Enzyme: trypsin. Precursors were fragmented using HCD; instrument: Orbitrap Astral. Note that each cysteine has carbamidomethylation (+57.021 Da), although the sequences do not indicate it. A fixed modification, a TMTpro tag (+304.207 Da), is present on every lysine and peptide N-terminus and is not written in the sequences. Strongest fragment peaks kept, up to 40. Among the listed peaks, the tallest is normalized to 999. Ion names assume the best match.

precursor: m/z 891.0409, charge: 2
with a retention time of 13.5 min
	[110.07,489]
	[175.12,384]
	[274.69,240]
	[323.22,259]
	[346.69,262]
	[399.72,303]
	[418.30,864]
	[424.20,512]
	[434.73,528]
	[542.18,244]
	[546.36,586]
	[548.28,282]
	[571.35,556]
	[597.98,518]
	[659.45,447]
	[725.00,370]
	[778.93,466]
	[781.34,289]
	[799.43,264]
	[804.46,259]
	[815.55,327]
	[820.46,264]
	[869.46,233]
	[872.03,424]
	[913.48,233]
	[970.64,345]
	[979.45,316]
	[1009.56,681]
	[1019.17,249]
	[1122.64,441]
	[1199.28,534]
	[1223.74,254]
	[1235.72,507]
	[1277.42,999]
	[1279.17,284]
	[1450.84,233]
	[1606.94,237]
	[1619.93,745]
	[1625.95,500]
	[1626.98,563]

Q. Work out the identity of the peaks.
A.
- y1 +R, 175.12
- y8, 1009.56
- y9 +I, 1122.64
- y10 +I, 1235.72
- b1 +L, 418.30
- b2 +Q, 546.36
- b3 +I, 659.45
- b6 +IPT, 970.64
- b11, 1606.94
- Imm-H, 110.07

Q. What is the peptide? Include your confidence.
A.
#1 LQIIPTLCHLLR - very strong, 99%